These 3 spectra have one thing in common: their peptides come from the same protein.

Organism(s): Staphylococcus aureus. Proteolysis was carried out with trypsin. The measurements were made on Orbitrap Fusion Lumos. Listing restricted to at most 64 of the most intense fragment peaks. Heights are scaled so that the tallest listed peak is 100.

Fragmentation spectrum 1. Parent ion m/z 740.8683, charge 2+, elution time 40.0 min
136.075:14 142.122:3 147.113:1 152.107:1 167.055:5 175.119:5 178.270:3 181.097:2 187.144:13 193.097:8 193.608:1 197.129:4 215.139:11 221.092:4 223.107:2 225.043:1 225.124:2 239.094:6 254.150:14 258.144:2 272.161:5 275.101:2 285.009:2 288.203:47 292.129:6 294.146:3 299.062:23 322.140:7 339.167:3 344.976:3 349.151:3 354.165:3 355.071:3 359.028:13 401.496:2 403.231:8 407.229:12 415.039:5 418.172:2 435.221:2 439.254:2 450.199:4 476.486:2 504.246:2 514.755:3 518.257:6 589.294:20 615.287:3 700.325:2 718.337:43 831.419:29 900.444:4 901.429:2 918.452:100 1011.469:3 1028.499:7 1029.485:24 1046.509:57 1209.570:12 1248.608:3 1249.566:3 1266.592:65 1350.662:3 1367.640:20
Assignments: 175.119 (y1 +R); 288.203 (y2 +I); 403.231 (y3 +D); 518.257 (y4 +D); 589.294 (y5 +A); 718.337 (y6 +E); 831.419 (y7 +I); 918.452 (y8 +S); 1046.509 (y9 +Q); 1209.570 (y10 +Y); 1266.592 (y11 +G); 1367.640 (y12 +T); 215.139 (b2 +IT); 272.161 (b3 +G); 435.221 (b4 +Y); 700.325 (y6-H2O); 900.444 (y8-H2O); 901.429 (y8-NH3); 1028.499 (y9-H2O); 1029.485 (y9-NH3); 514.755 (y9-H2O 2+); 1249.566 (y11-NH3); 197.129 (b2-H2O); 254.150 (b3-H2O); 187.144 (a2); 407.229 (a4); 193.097 (internal GY-CO); 221.092 (internal GY); 292.129 (internal YQ); 322.140 (internal TGY); 349.151 (internal GYQ); 450.199 (internal TGYQ); 136.075 (Y immonium)
Call: ITGYQSIEADDIR [near certain, 99%]

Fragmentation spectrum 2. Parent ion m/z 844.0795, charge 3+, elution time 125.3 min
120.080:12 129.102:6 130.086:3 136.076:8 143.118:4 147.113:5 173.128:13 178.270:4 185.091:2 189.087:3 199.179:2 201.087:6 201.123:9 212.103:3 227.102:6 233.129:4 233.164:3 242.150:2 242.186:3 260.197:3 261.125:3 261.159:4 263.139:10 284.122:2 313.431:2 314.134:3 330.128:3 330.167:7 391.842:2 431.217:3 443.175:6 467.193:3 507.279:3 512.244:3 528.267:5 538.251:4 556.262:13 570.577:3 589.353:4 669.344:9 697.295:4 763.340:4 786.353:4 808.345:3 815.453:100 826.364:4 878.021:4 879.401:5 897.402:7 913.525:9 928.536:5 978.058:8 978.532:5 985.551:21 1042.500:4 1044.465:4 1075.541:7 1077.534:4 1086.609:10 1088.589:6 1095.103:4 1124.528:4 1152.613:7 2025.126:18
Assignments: 147.113 (y1 +K); 260.197 (y2 +I); 589.353 (y5 +SEL); 815.453 (y7 +PE); 928.536 (y8 +I); 985.551 (y9 +G); 1086.609 (y10 +T); 201.123 (b2 +SL); 330.167 (b3 +E); 431.217 (b4 +T); 826.364 (b7 +FTM[Oxidation]); 897.402 (b8 +A); 1044.465 (b9 +F); 129.102 (y1-H2O); 130.086 (y1-NH3); 242.186 (y2-H2O); 808.345 (b7-H2O); 879.401 (b8-H2O); 173.128 (a2); 201.087 (internal AE); 227.102 (internal PE); 314.134 (internal PES); 330.128 (internal AEE); 443.175 (internal PESE); 467.193 (internal FTM[Oxidation]A); 556.262 (internal PESEL); 669.344 (internal PESELI); 120.080 (F immonium)
Call: SLETFTM[Oxidation]AFAEEATGIPESELIK [near certain, 99%]

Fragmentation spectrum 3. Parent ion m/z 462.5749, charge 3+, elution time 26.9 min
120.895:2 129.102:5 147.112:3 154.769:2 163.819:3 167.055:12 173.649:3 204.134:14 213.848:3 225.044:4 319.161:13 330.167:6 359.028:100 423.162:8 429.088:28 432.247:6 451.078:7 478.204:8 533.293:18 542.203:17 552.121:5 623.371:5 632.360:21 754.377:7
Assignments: 147.112 (y1 +K); 204.134 (y2 +G); 319.161 (y3 +D); 432.247 (y4 +L); 533.293 (y5 +T); 632.360 (y6 +V); 542.203 (b4); 129.102 (y1-H2O); 478.204 (b4-CH4SO); 330.167 (internal TLD)
Call: M[Oxidation]QEHLVVTLDGK [near certain, 99%]

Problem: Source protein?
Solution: Putative formate dehydrogenase SAV2309 (SAV2309, Q931G2).

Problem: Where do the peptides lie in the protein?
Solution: MQEHLVVTLDGK (1-12), SLETFTMAFAEEATGIPESELIK (509-531), ITGYQSIEADDIR (602-614).

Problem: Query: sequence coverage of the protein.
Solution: The peptides cover 48 of the 984 residues, i.e. 5%.